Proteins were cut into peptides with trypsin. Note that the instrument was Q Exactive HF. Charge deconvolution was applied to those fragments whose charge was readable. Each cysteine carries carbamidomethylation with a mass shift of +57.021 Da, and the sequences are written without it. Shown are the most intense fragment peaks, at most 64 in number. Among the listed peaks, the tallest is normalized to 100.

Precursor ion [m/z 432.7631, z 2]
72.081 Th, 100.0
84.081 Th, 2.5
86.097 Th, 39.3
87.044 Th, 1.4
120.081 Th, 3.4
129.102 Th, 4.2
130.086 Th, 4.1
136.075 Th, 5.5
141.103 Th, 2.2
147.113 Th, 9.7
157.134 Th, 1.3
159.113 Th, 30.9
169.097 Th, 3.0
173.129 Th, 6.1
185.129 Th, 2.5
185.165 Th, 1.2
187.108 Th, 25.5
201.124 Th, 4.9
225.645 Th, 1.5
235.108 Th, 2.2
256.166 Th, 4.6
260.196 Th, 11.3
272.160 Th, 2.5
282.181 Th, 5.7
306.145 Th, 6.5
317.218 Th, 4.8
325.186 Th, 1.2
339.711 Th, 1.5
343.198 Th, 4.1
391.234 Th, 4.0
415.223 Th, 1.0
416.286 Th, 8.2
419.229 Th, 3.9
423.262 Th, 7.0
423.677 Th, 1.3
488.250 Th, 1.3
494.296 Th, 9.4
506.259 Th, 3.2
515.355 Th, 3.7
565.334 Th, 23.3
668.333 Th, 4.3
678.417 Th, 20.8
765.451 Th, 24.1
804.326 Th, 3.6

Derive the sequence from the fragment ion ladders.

In neutral form, the 2+ precursor at m/z 432.7631 has a mass of 863.512 Da.

y series, C-terminal end first, starting from the mass of water plus a proton (19.018):
y1 147.113: +128.095 = K
y2 260.196: +113.083 = L/I
y3 423.262: +163.066 = Y
y4 494.296: +71.034 = A
y5 565.334: +71.038 = A
y6 678.417: +113.083 = L/I
y7 765.451: +87.034 = S
The whole peptide (MH+) lies 99.07 above the last y ion, matching V

With a calculated mass of 863.512 Da, VSLAAYLK is the matched peptide. Caveat: nothing in these steps tells L from I.

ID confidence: 99%
What each peak is:
72.081: Imm-V
86.097: Imm-L/I
159.113: a2
187.108: b2
765.451: y7
565.334: y5
678.417: y6
260.196: y2
147.113: y1
494.296: y4
423.262: y3
306.145: int. AAY
173.129: int. SL-CO
282.181: b3-H2O
136.075: Imm-Y
201.124: int. SL
256.166: int. LAA
129.102: y1-H2O
130.086: y1-NH3
343.198: int. SLAA
419.229: int. LAAY
169.097: b2-H2O
185.129: int. LA
272.160: int. SLA
84.081: Imm-K-NH3
235.108: int. AY
339.711: y6^2+
157.134: int. LA-CO